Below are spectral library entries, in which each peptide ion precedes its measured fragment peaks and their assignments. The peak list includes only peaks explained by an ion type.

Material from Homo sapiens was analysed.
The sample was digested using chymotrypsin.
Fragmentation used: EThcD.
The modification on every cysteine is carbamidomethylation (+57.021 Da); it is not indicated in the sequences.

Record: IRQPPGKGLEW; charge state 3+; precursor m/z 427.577
- 187.087 = 13 [y1-H2O]
- 205.098 = 17 [y1]
- 287.220 = 44 [c2]
- 414.271 = 15 [c3-H]
- 415.279 = 34 [c3]
- 482.808 = 17 [c9^2]
- 504.247 = 8 [y4]
- 538.816 = 55 [b10^2]
- 547.329 = 100 [c10^2]
- 576.310 = 9 [z10^2]
- 576.811 = 12 [z10^2 isotope]
- 609.385 = 9 [c5]
- 666.406 = 84 [c6]
- 689.364 = 7 [y6]
- 794.502 = 13 [c7]
- 851.523 = 27 [c8]
- 964.607 = 12 [c9]
- 995.509 = 39 [z9]
- 1093.652 = 8 [c10]
- 1152.620 = 7 [z10+H]
Est. probability: 0.99

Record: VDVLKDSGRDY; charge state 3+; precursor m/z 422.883
- 187.108 = 2 [a2]
- 215.103 = 8 [b2]
- 232.130 = 2 [c2]
- 314.172 = 8 [b3]
- 331.199 = 10 [c3]
- 416.880 = 2 [prec-H2O^3]
- 427.256 = 9 [b4]
- 437.192 = 21 [z3]
- 444.283 = 15 [c4]
- 477.239 = 4 [y8^2]
- 494.213 = 9 [z4]
- 494.284 = 72 [c9^2]
- 518.764 = 11 [z9^2]
- 526.774 = 16 [y9^2]
- 551.798 = 100 [c10^2]
- 572.378 = 81 [c5]
- 576.278 = 28 [z10^2]
- 581.245 = 42 [z5]
- 584.287 = 9 [y10^2]
- 597.264 = 6 [y5]
- 687.405 = 51 [c6]
- 696.272 = 59 [z6]
- 712.291 = 5 [y6]
- 774.437 = 12 [c7]
- 824.367 = 29 [z7]
- 831.458 = 57 [c8]
- 840.386 = 3 [y7]
- 937.451 = 24 [z8]
- 953.468 = 3 [y8]
- 987.559 = 29 [c9]
- 1036.519 = 8 [z9]
- 1037.525 = 11 [z9+H]
- 1102.586 = 10 [c10]
- 1151.546 = 4 [z10]
- 1152.554 = 22 [z10+H]
Est. probability: 0.99

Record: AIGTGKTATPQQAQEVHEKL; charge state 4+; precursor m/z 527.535
- 157.134 = 13 [a2]
- 185.129 = 18 [b2]
- 343.198 = 6 [b4]
- 360.225 = 8 [c4]
- 417.247 = 57 [c5]
- 510.281 = 18 [z4]
- 523.033 = 12 [prec-H2O^4]
- 523.284 = 9 [prec-NH3^4]
- 533.278 = 6 [z9^2]
- 545.342 = 32 [c6]
- 586.327 = 13 [c12^2]
- 597.307 = 7 [z10^2]
- 609.350 = 13 [z5]
- 621.845 = 22 [c13^2]
- 641.671 = 19 [y18^3]
- 646.390 = 28 [c7]
- 665.022 = 30 [c19^3]
- 674.026 = 7 [z19^3]
- 717.427 = 33 [c8]
- 731.876 = 25 [z13^2]
- 733.369 = 7 [b15-NH3^2]
- 738.393 = 37 [z6]
- 750.397 = 18 [c15^2]
- 782.398 = 47 [z14^2]
- 790.406 = 18 [y14^2]
- 790.909 = 20 [y14^2 isotope]
- 799.931 = 33 [c16^2]
- 846.448 = 100 [z15^2]
- 866.451 = 19 [z7]
- 868.460 = 30 [c17^2]
- 874.959 = 17 [z16^2]
- 915.528 = 12 [c10]
- 925.483 = 44 [z17^2]
- 932.982 = 43 [c18^2]
- 937.489 = 13 [z8]
- 953.994 = 12 [z18^2]
- 954.497 = 19 [z18^2 isotope]
- 997.028 = 7 [c19^2]
- 1066.555 = 6 [z9+H]
- 1171.646 = 7 [c12]
- 1194.613 = 8 [z10+H]
- 1242.683 = 5 [c13]
- 1370.742 = 9 [c14]
- 1390.701 = 5 [y12-NH3]
- 1392.715 = 13 [z12+H]
- 1463.751 = 11 [z13+H]
- 1564.797 = 16 [b16-NH3]
- 1581.816 = 7 [b16]
- 1598.853 = 6 [c16]
- 1692.896 = 24 [z15+H]
- 1749.916 = 7 [z16+H]
- 1850.966 = 10 [z17+H]
- 1865.963 = 8 [y17]
Est. probability: 0.99

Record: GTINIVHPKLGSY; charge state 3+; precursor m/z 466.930
- 159.077 = 7 [b2]
- 254.150 = 9 [b3-H2O]
- 386.204 = 9 [b4]
- 403.231 = 31 [c4]
- 439.219 = 5 [y4]
- 460.928 = 15 [prec-H2O^3]
- 461.262 = 20 [prec-H2O^3 isotope]
- 489.299 = 32 [c9^2]
- 551.296 = 12 [z5]
- 556.306 = 5 [z10^2]
- 564.315 = 18 [y10^2]
- 574.352 = 12 [c11^2]
- 574.854 = 14 [c11^2 isotope]
- 615.384 = 16 [c6]
- 617.868 = 100 [c12^2]
- 620.857 = 28 [y11^2]
- 663.371 = 9 [z12^2]
- 783.421 = 9 [y7-H2O]
- 785.408 = 12 [z7]
- 849.495 = 15 [c8]
- 900.496 = 8 [y8]
- 977.589 = 44 [c9]
- 997.560 = 46 [z9]
- 1111.605 = 16 [z10]
- 1326.742 = 13 [z12+H]
Est. probability: 0.99

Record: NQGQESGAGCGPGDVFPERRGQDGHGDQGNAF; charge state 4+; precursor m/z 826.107
- 317.158 = 26 [c3]
- 574.259 = 51 [c5]
- 829.337 = 43 [b9]
- 936.421 = 83 [z17^2]
- 980.933 = 49 [c19^2]
- 1001.385 = 31 [z10]
- 1005.394 = 25 [c10-H]
- 1006.402 = 65 [c10]
- 1028.111 = 34 [c30^3]
- 1028.446 = 79 [c30^3 isotope]
- 1051.791 = 81 [c31^3]
- 1058.984 = 32 [c20^2]
- 1149.015 = 58 [z22^2]
- 1149.517 = 97 [z22^2 isotope]
- 1209.038 = 25 [c23^2]
- 1237.551 = 87 [c24^2]
- 1293.060 = 25 [z25^2]
- 1293.560 = 49 [z25^2 isotope]
- 1321.570 = 27 [z26^2]
- 1342.565 = 26 [z13]
- 1365.087 = 49 [z27^2]
- 1365.589 = 100 [z27^2 isotope]
- 1429.606 = 49 [z28^2]
- 1431.596 = 70 [c15]
- 1493.637 = 36 [z29^2]
- 1494.139 = 77 [z29^2 isotope]
- 1530.157 = 30 [y30^2]
- 1804.755 = 26 [c18]
Est. probability: 0.99

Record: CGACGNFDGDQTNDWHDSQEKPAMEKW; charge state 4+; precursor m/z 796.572
- 523.177 = 35 [c5]
- 637.220 = 37 [c6]
- 648.295 = 32 [z5]
- 784.289 = 100 [c7]
- 926.845 = 43 [c16^2]
- 956.338 = 48 [c9]
- 984.358 = 51 [c17^2]
- 999.406 = 30 [c26^3]
- 1027.877 = 29 [c18^2]
- 1114.982 = 33 [z18^2]
- 1156.425 = 41 [c20^2]
- 1201.002 = 55 [z20^2]
- 1269.001 = 58 [c22^2]
- 1274.537 = 35 [z21^2]
- 1331.564 = 34 [z22^2]
- 1368.080 = 34 [y23^2]
- 1370.042 = 70 [c24^2]
- 1434.560 = 43 [c25^2]
Est. probability: 0.99